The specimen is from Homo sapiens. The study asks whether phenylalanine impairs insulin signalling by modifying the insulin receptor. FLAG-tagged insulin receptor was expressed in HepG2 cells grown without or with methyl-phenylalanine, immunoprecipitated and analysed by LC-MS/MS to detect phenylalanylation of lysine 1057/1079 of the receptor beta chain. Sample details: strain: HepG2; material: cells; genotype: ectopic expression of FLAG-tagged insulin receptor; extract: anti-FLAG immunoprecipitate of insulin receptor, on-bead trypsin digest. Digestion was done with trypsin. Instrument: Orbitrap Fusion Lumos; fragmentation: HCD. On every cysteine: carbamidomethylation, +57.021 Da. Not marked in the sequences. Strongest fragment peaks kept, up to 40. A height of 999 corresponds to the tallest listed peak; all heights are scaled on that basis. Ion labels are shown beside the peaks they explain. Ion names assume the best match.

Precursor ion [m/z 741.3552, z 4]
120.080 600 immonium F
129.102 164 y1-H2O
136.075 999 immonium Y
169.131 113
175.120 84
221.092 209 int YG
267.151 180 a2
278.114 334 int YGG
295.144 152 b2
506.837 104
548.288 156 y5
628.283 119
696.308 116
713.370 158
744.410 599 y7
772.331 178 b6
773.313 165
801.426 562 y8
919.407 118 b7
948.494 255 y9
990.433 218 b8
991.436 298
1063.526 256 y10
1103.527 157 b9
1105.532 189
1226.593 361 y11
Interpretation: FFYDQAFAIYGGVSGLYDFGPVGCALK
Confidence: very likely
Modifications: only the fixed ones | Molecular formula: C142H196N30O38S | Monoisotopic mass: 2961.4048 Da | Mass error: -4.4 ppm | Matched intensity: 80% | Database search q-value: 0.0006 | Precursor neutral mass: 2961.392 Da